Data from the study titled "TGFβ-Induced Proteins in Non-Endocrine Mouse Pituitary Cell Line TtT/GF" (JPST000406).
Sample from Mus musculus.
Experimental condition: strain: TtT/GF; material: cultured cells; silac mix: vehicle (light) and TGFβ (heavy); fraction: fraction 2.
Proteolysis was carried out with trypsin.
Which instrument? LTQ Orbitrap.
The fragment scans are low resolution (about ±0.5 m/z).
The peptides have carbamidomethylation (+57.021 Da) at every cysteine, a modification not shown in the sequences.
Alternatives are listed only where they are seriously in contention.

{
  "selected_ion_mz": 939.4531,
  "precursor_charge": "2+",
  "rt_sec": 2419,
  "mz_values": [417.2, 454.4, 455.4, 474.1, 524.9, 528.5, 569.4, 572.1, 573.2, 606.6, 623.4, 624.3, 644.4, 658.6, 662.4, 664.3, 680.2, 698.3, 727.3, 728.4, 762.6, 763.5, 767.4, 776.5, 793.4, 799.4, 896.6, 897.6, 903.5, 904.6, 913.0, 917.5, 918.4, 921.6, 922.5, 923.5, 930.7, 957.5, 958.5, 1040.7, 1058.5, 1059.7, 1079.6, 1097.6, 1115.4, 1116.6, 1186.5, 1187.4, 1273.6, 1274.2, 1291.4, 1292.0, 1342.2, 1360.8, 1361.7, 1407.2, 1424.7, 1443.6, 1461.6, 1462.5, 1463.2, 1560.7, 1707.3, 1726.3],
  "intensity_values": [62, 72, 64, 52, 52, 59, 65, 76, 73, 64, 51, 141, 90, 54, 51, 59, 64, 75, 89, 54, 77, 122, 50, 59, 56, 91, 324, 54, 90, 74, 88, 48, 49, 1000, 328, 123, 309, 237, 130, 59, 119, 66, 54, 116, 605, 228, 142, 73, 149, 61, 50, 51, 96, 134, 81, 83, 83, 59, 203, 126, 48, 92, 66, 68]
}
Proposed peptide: FGIVTSSAGTGTTEDTEAK(+6.02)
P(correct): 99%
Mods: a heavy SILAC label on K19
Explained intensity: 67%
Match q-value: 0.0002
Species: Mus musculus
Observed mass: 1876.892 Da
Assignments: {"921.6": "b10", "1115.4": "y11", "922.5": "b10 13C", "930.7": "prec-H2O++", "957.5": "y9", "1116.6": "y11 13C", "1461.6": "y15", "1273.6": "y13", "1186.5": "y12", "1360.8": "y14", "958.5": "y9 13C", "1462.5": "y15 13C", "763.5": "b8", "1058.5": "y10", "1097.6": "y11-H2O", "1560.7": "y16", "799.4": "y7", "903.5": "b10-H2O", "1424.7": "b15", "1361.7": "y14 13C", "698.3": "y6", "1187.4": "y12 13C", "454.4": "y4", "1059.7": "y10 13C", "569.4": "y5", "680.2": "y6-H2O", "417.2": "b4", "664.3": "a7", "1443.6": "y15-H2O", "1040.7": "y10-H2O", "1079.6": "b12"}